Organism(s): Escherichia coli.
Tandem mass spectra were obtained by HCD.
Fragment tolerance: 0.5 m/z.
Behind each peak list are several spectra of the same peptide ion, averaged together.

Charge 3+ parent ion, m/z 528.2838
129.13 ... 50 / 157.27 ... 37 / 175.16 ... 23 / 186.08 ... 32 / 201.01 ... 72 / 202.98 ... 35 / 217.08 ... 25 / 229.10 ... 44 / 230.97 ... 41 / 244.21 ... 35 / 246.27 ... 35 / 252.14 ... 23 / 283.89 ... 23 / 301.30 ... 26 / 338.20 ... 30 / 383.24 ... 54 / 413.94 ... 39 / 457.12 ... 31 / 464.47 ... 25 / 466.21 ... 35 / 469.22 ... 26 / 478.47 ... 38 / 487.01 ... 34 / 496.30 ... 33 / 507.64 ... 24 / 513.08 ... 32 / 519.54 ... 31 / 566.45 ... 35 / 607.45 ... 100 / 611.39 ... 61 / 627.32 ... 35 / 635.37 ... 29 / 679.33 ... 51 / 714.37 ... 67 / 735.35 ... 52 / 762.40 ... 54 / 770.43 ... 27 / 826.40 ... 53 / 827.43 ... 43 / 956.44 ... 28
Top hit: IAGKPSSEVSMIHAR, probability 99%
Mods: none | Molecular formula: C67H115N21O21S | Explained intensity: 31% | Bond coverage: 9 of 14 | Protein: Osmotically-inducible putative lipoprotein OsmE (osmE, P0ADB1) | Residues: 51-65 | Order taken from the database: A2-K4, P5-E8
Explained peaks:
175.16,y1
246.27,y2
338.20,y9-H2O 3+ or y9-NH3 3+
383.24,y3
496.30,y4
607.45,y11 2+
627.32,y5
714.37,y6
735.35,y14 2+
770.43,b8
956.44,b10